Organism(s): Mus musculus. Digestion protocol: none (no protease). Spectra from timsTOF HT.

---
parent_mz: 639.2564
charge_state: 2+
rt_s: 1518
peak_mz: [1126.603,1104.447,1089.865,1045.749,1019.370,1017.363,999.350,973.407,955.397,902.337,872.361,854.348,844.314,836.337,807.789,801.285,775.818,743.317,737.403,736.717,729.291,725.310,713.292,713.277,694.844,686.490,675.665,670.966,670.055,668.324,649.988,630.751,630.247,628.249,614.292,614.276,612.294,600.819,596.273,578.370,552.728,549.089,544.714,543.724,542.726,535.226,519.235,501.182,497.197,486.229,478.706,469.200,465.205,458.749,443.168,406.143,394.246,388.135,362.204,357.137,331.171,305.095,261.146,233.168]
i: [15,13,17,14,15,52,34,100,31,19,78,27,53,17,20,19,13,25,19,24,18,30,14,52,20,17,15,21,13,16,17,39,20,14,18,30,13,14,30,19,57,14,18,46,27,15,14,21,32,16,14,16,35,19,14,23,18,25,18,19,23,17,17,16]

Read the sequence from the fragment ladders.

Precursor record: m/z 639.2564 | charge 2+ | neutral mass 1276.498 Da.

Stepping through the y ions from the C-terminus, beginning from water plus a proton (19.018):
y2 261.146: +242.128 = a gap (could be E + L/I, or K + N, in either order)
y(n) 614.276: +353.130 = an unassigned stretch
y(n) 743.317: +129.041 = E
y(n) 872.361: +129.044 = E
y(n) 973.407: +101.046 = T
y(n) 1104.447: +131.040 = M
Gap from the last y ion to MH+: 173.06 = M with the terminal +42.01

b series (read from the N-terminus; start 1.007, a proton):
b(n) 305.095: +304.088 = an unassigned stretch
b(n) 406.143: +101.048 = T
b(n) 801.285: +395.142 = an unassigned stretch
b(n) 902.337: +101.052 = T
b(n) 1017.363: +115.026 = D
Subtract the last b ion from the whole peptide (MH+, less water): 242.13 = a gap (could be E + L/I, or K + N, in either order)

Across the two ladders, b 801.285 to the complement of y 614.276: 137.05 = H

Result: [+42.0106]-MMTEEHTD(242.128 Da), incomplete where a mass is shown.

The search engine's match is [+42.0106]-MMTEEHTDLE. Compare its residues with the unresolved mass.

LE accounts for the 242.128 gap (calc. 242.127).
The whole peptide comes to 1276.495 Da, against 1276.498 measured.

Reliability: 99%
Explained peaks: 261.15: y2 | 614.28: y5 | 743.32: y6 | 872.36: y7 | 973.41: y8 | 1104.45: y9 | 552.73: y9^2 | 305.10: b2 | 406.14: b3 | 801.29: b6 | 902.34: b7 | 1017.36: b8 | 596.27: y5-H2O | 725.31: y6-H2O | 854.35: y7-H2O | 955.40: y8-H2O | 543.72: y9-H2O^2 | 388.14: b3-H2O | 999.35: b8-H2O | 630.25: p-H2O^2 | 497.20: int(TEEH)